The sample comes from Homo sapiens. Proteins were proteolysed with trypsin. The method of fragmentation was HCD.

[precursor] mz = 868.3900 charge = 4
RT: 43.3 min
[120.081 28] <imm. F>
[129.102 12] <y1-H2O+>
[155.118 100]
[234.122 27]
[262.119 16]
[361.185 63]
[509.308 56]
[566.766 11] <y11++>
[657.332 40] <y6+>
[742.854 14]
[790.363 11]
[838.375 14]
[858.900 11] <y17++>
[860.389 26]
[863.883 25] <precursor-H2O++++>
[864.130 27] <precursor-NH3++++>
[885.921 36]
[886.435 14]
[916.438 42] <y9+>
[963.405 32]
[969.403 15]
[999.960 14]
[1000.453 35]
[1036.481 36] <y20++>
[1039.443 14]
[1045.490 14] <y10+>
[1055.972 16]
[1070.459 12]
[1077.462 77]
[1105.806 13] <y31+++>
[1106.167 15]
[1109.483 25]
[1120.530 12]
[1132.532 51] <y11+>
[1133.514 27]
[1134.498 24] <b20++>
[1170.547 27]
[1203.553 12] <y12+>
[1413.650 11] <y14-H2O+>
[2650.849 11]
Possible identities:
1. (ac)-LAEEEDLFDSAHPEEGDLDLASESTAHAQSSK: 90%
Elemental formula: C145H220N38O61; Monoisotopic mass: 3469.5281 Da; Precursor error: +0.8 ppm; Order not shown by the fragments: A2-H12, P13-E15, G16-L20, S24-A26, H27-K32